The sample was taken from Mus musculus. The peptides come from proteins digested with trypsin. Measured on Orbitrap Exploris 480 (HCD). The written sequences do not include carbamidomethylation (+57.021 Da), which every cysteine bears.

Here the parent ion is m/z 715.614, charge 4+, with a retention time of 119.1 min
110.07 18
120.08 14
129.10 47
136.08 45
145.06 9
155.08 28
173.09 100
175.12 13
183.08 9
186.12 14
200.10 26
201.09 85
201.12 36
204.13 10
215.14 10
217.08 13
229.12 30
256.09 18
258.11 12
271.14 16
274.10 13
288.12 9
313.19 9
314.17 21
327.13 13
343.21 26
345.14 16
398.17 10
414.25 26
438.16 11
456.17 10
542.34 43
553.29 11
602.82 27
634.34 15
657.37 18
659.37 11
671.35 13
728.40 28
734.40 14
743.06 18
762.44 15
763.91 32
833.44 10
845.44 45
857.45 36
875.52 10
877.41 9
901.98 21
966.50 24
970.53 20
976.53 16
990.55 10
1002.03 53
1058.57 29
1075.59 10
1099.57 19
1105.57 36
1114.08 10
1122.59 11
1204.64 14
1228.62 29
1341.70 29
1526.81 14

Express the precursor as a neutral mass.
The neutral mass is 2858.427 Da, from (m/z − 1.00728) × 4.

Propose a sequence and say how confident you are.
  AEGSEAAQLAEIYGKLEEIEADKAPAR - 99%

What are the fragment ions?
175.12 is y1 | 343.21 is y3 | 414.25 is y4 | 542.34 is y5 | 657.37 is y6 | 728.40 is y7 | 857.45 is y8 | 970.53 is y9 | 1099.57 is y10 | 1228.62 is y11 | 1341.70 is y12 | 671.35 is y12(2+) | 1526.81 is y14 | 763.91 is y14(2+) | 845.44 is y15(2+) | 901.98 is y16(2+) | 966.50 is y17(2+) | 1002.03 is y18(2+) | 1058.57 is y19(2+) | 1122.59 is y20(2+) | 201.09 is b2 | 258.11 is b3 | 345.14 is b4 | 1114.08 is y20-NH3(2+) | 183.08 is b2-H2O | 327.13 is b4-H2O | 456.17 is b5-H2O | 173.09 is a2 | 145.06 is internal-GS | 186.12 is internal-GK | 200.10 is internal-AQ | 217.08 is internal-SE | 256.09 is internal-EGS-H2O | 271.14 is internal-AAQ | 274.10 is internal-EGS | 288.12 is internal-SEA | 313.19 is internal-AQL | 314.17 is internal-LAE | 136.08 is immonium Y

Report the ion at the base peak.
m/z: 173.09 | Ion: a2 | Description: the first 2 residues (AE), charge 1+, minus CO

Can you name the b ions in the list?
b2, b3 and b4.